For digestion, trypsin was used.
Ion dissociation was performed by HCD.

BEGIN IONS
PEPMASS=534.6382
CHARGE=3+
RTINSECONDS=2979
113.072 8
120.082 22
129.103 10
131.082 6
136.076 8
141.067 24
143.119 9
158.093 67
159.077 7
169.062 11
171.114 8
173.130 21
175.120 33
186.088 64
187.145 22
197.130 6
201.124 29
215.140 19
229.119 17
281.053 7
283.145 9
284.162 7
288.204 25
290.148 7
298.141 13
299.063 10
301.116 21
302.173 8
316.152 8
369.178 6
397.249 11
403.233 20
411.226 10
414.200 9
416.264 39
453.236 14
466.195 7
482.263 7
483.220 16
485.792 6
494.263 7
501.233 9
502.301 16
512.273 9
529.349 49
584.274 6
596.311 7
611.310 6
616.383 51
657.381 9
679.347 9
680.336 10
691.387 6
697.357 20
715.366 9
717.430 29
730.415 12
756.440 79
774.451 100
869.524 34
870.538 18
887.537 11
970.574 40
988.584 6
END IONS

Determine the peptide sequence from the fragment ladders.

The precursor is at m/z 534.6382, its charge is 3+, and its neutral mass is 1600.893 Da.

Take water plus a proton (19.018) as the start and read the y series from the C-terminus:
y1 175.120: +156.102 = R
y2 288.204: +113.084 = L/I
y3 416.264: +128.060 = Q
y4 529.349: +113.085 = L/I
y5 616.383: +87.034 = S
y6 717.430: +101.047 = T
y7 774.451: +57.021 = G
y8 887.537: +113.086 = L/I
y9 988.584: +101.047 = T
Gap between the last y ion and the whole peptide (MH+): 613.32 = residues left unassigned

Here is the b series, read from the N-terminus and starting from a proton (1.007):
b2 186.088: +185.081 = a gap (could be A + N, or G + Q, in either order)
b3 301.116: +115.028 = D
b4 414.200: +113.084 = L/I
b5 501.233: +87.033 = S
b7 715.366: +214.133 = a gap (could be L/I + T, in either order)

Joining the ladders at b 501.233 and y 988.584: 113.09 = L/I

Combined: [185.081 Da]DLSLTLGTSLQLR. These steps give only the mass of each gap. Any L could be I.

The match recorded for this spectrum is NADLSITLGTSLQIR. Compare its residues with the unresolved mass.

The gap of 185.081 is NA, calculated 185.080.
Total: 1600.878 Da calculated, 1600.893 Da from the precursor.

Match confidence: confident
Explained peaks:
131.08: int GT-CO
141.07: int GT-H2O
143.12: int LG-CO
158.09: a2
159.08: int GT
169.06: b2-NH3
171.11: int LG
173.13: int LS-CO
175.12: y1
186.09: b2
187.15: int IT-CO
197.13: int IT-H2O
201.12: int LS
215.14: int IT
229.12: int DL
284.16: int SIT-H2O
288.20: y2
298.14: int DLS-H2O
301.12: b3
302.17: int SIT
316.15: int DLS
414.20: b4
416.26: y3
483.22: b5-H2O
485.79: y9-H2O++
501.23: b5
529.35: y4
596.31: b6-H2O
616.38: y5
697.36: b7-H2O
715.37: b7
717.43: y6
756.44: y7-H2O
774.45: y7
869.52: y8-H2O
887.54: y8
970.57: y9-H2O
988.58: y9